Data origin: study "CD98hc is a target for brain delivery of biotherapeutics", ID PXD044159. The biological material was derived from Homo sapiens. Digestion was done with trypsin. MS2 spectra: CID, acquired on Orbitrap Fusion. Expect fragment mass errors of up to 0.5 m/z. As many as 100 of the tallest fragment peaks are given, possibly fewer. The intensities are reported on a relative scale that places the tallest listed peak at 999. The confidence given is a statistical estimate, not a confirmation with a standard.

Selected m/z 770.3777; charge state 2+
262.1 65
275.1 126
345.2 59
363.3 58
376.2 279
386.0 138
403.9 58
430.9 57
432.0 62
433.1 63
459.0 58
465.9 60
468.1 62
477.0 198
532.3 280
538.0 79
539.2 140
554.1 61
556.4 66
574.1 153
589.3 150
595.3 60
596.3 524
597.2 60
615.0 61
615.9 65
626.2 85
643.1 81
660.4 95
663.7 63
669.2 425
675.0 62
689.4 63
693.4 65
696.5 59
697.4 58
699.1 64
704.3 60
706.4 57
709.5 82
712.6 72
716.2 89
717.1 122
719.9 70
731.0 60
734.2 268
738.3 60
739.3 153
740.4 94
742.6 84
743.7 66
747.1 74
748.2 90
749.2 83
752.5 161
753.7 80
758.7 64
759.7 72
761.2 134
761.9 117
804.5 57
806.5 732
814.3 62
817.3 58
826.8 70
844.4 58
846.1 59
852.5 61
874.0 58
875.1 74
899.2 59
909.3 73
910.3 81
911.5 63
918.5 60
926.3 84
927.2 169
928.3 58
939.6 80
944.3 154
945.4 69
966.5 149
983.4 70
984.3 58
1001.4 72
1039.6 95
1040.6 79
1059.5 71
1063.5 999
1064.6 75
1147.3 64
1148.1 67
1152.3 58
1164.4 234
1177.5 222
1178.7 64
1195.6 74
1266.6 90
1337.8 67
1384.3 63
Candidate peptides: {"TTC[Carbamidomethyl]NPC[Carbamidomethyl]PLGYK[TMT6plex]": 0.99}
PTMs: carbamidomethylation on C3, carbamidomethylation on C6 and a TMT 6/10/11-plex tag on K11
Formula: C63[13C]4H107N16[15N]O20S2
Theoretical neutral mass: 1538.7424 Da
Cleavages seen: 9 of 10
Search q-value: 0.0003
Source protein: von Willebrand factor (VWF, P04275)
Position in protein: 2622-2632
Protein's organism: Homo sapiens
Observed mass: 1538.741 Da
Labelled peaks: {"b3-H2O": 345.2, "y1": 376.2, "b4": 477.0, "y7²⁺": 532.3, "y2": 539.2, "b5": 574.1, "y8²⁺": 589.3, "y3": 596.3, "y3 M+1": 597.2, "y9²⁺": 669.2, "y4": 709.5, "b6-H2O": 716.2, "b6-NH3": 717.1, "b6": 734.2, "precursor-H2O²⁺": 761.2, "y5": 806.5, "b8-H2O": 926.3, "b8-NH3": 927.2, "b8-NH3 M+1": 928.3, "b8": 944.3, "b8 M+1": 945.4, "y6": 966.5, "b9-H2O": 983.4, "b9": 1001.4, "y7": 1063.5, "y7 M+1": 1064.6, "b10-NH3": 1147.3, "b10": 1164.4, "y8": 1177.5, "y8 M+1": 1178.7}